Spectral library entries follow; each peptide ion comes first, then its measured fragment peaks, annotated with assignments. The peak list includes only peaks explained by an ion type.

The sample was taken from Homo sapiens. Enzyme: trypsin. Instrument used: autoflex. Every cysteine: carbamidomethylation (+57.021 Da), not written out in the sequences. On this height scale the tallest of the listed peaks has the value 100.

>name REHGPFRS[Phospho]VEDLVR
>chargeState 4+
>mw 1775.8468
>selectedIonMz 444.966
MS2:
#1 274.18:19 = y2
#2 286.15:35 = b2
#3 387.27:55 = y3
#4 395.21:21 = a3
#5 405.19:22 = b3-H2O
#6 475.24:26 = b8-H3PO4++
#7 480.23:20 = b4
#8 502.30:100 = y4
#9 551.80:44 = y9-H3PO4++
#10 600.33:44 = y10-H3PO4++
#11 613.33:37 = y5-H2O
#12 628.83:74 = y11-H3PO4++
#13 631.34:18 = y5
#14 730.40:36 = y6
#15 799.43:57 = y7-H3PO4
$$$$
Probability correct: 99%